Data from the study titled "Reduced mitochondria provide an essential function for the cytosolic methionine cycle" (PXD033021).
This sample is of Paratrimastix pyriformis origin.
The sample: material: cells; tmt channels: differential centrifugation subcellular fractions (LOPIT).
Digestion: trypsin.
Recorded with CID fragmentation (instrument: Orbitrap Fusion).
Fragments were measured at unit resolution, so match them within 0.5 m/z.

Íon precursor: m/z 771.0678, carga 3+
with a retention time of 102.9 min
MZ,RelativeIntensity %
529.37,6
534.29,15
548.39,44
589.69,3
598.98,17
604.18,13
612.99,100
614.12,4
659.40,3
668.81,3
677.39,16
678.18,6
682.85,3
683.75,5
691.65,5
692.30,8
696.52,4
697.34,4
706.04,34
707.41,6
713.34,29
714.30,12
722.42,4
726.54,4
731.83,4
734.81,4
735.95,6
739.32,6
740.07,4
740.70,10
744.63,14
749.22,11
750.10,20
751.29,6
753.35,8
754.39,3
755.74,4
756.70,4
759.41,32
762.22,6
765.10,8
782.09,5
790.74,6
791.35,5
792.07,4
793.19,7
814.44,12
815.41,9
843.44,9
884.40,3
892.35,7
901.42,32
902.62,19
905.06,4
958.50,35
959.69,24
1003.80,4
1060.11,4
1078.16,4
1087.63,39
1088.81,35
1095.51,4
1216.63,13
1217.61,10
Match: (tmt)-GLETNVDHEWSTPLNTIR
Probability correct: 99%
Alternatives: none found
Intensity explained: 55%
Bonds covered: 9 of 17
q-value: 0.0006
Source protein: Uncharacterized protein (PAPYR_2234, A0ABQ8URQ0)
Position in protein: 145-162
Order not shown by the fragments: G1-E3, T4-V6, P13-L14, N15-R18
Matched peaks:
713.34 → y6
814.44 → y7
901.42 → y8
1087.63 → y9
1216.63 → y10
677.39 → y11++
734.81 → y12++
529.37 → b3
843.44 → b6
958.50 → b7
1095.51 → b8
548.39 → b8++
612.99 → b9++
706.04 → b10++
749.22 → b11++
905.06 → b14++
714.30 → y6 isotope
959.69 → b7 isotope
1217.61 → y10 isotope